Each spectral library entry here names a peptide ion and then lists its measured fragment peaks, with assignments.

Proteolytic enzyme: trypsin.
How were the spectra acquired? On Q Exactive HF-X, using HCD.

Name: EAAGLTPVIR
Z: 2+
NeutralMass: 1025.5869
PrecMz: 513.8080
mz: [897.562,862.451,826.525,801.436,765.400,755.487,737.477,698.465,664.373,636.355,593.335,585.379,541.353,537.286,525.273,495.796,484.330,480.250,467.304,457.765,431.729,424.226,414.239,404.761,401.222,396.229,387.276,369.243,364.238,343.204,329.150,325.191,322.186,311.139,300.928,298.180,293.193,288.208,284.187,283.144,272.164,272.127,269.153,254.117,242.669,242.153,227.105,226.122,215.142,201.090,199.183,199.110,197.131,183.079,175.121,173.094,171.116,155.084,147.115,143.119,143.083,129.104,110.073,102.057]
ab: [0.03,0.04,0.49,0.07,0.03,0.58,0.04,0.19,0.08,0.06,0.04,0.87,0.14,0.05,0.10,0.05,1.00,0.03,0.07,0.03,0.04,0.06,0.04,0.07,0.21,0.09,0.05,0.09,0.03,0.05,0.04,0.04,0.03,0.37,0.04,0.03,0.07,0.06,0.04,0.08,0.07,0.04,0.03,0.27,0.11,0.06,0.04,0.12,0.07,0.27,0.05,0.04,0.05,0.18,0.20,0.38,0.04,0.17,0.04,0.05,0.03,0.04,0.08,0.07]
annotation: ["y9",null,"y8",null,null,"y7","y7-18","y6",null,null,null,"y5",null,null,"b6-18",null,"y4",null,"y4-17",null,null,"b5-18",null,"y8-18(2+)",null,null,"y3","y7-18(2+)",null,"internal AGLT","b4",null,null,"b4-18",null,"internal TPV","y5(2+)","y2","y5-18(2+)",null,"internal GLT","b3",null,"b3-18",null,"internal AGL",null,null,"internal LT","b2",null,"internal TP","internal PV","b2-18","y1","a2","internal GL",null,null,"internal GL-28","internal AA",null,null,"a1"]
Match probability: 99%

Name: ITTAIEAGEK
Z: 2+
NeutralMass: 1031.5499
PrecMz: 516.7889
mz: [919.485,883.469,818.436,789.420,717.388,676.335,646.349,575.286,533.264,500.279,498.319,481.294,480.309,446.242,442.236,429.264,428.257,419.275,418.271,404.220,400.715,388.232,387.231,386.206,375.198,371.230,370.221,369.219,358.167,352.210,351.208,342.226,333.182,325.196,306.189,305.186,298.179,288.178,287.175,269.171,268.169,248.164,246.160,245.080,217.085,215.142,211.147,201.126,199.074,197.131,187.147,186.090,183.152,181.063,175.122,173.094,169.136,159.079,147.115,145.099,142.125,136.078,130.089,129.104]
ab: [0.22,0.05,0.48,0.34,0.20,0.68,0.20,0.34,0.14,0.06,0.82,0.06,0.10,0.25,0.25,0.20,0.06,0.34,0.09,0.17,0.06,0.21,0.09,0.07,0.05,0.07,0.52,0.22,0.07,0.20,0.09,0.08,0.09,0.09,1.00,0.83,0.08,0.11,0.10,0.22,0.16,0.23,0.17,0.66,0.49,0.29,0.20,0.16,0.06,0.13,0.41,0.05,0.35,0.10,0.13,0.06,0.05,0.06,0.28,0.06,0.15,0.07,0.10,0.38]
annotation: ["y9",null,"y8",null,"y7",null,"y6",null,"y5",null,null,null,null,null,null,null,null,null,null,"y4","y8-18(2+)",null,"b4","y4-18",null,null,null,"b4-18",null,null,null,null,"y3",null,null,null,"b3-18",null,null,null,null,null,null,null,null,"b2",null,null,null,"b2-18","a2",null,null,null,null,null,null,null,"y1",null,null,null,"y1-17","y1-18"]
Match probability: 99%

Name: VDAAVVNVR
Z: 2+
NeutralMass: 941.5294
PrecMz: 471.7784
mz: [872.495,854.486,843.478,812.461,785.462,767.456,733.410,728.446,701.429,684.406,657.415,653.284,627.391,620.327,609.385,586.375,507.241,498.346,487.305,481.320,454.198,436.200,427.746,406.242,401.293,384.228,357.187,357.137,355.718,347.196,311.175,299.139,288.207,286.144,272.128,270.112,258.148,249.677,245.135,242.153,228.101,217.140,215.106,213.090,201.126,198.090,187.146,187.110,185.167,175.121,172.118,169.099,159.079,147.115,141.068,136.078,131.120,131.083,130.088,129.104,120.083,113.073,104.055,102.057]
ab: [0.11,0.05,0.12,0.04,0.54,0.06,0.05,0.26,0.07,0.05,0.09,0.04,0.24,0.37,0.05,0.13,0.12,1.00,0.13,0.05,0.04,0.05,0.09,0.04,0.04,0.11,0.06,0.05,0.04,0.08,0.04,0.05,0.04,0.10,0.05,0.06,0.05,0.08,0.10,0.06,0.06,0.34,0.15,0.07,0.05,0.08,0.04,0.07,0.04,0.19,0.07,0.07,0.27,0.11,0.11,0.06,0.05,0.28,0.07,0.16,0.04,0.09,0.05,0.08]
annotation: [null,null,"y8",null,null,null,null,"y7",null,null,"y6",null,null,null,null,"y5",null,null,"y4",null,null,null,null,null,null,null,null,null,null,null,null,null,null,"b3",null,null,"a3",null,null,null,null,null,"b2",null,null,null,null,"a2",null,"y1",null,null,null,null,null,null,null,null,null,null,null,null,null,null]
Match probability: 99%

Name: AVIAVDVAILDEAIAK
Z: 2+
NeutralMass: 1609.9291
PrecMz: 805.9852
mz: [1327.762,1256.718,1248.627,1157.656,1135.555,1127.643,1117.572,1096.597,1078.538,1042.622,1009.552,1008.539,980.571,977.486,943.562,910.492,909.531,872.517,830.412,797.412,762.458,759.433,721.434,720.930,717.329,649.375,646.349,569.337,560.278,531.318,456.252,454.307,399.229,385.212,362.175,355.238,341.223,331.237,327.242,317.153,300.951,286.143,284.200,272.176,261.162,243.136,242.152,239.178,233.168,218.152,215.105,211.146,187.110,185.131,175.121,171.115,159.093,157.135,147.114,143.120,136.077,129.104,120.083,104.054]
ab: [0.36,0.49,0.13,0.86,0.67,0.21,0.13,0.28,0.14,0.32,0.16,0.16,0.27,0.22,0.75,0.26,0.30,0.47,0.15,0.14,0.18,0.44,0.42,0.18,0.24,0.15,0.33,0.38,0.13,0.16,0.19,0.14,0.33,0.16,0.49,1.00,0.21,0.13,0.16,0.17,0.24,0.21,0.95,0.20,0.13,0.15,0.17,0.20,0.19,0.21,0.47,0.16,0.34,0.29,0.24,0.68,0.26,0.13,0.25,0.36,0.14,0.32,0.93,0.13]
annotation: ["y13","y12",null,"y11",null,null,null,null,null,"y10",null,null,null,null,"y9",null,null,"y8",null,null,null,"y7","b8-18","y14(2+)",null,null,"y6","b6",null,"y5",null,"b5","internal IAVD","internal AVDV",null,"b4",null,"y3","a4",null,null,"internal AVD","b3",null,null,null,null,null,null,"y2","internal VD",null,"internal VD-28","internal IA",null,"b2",null,"internal IA-28","y1","a2",null,"y1-18",null,null]
Match probability: 99%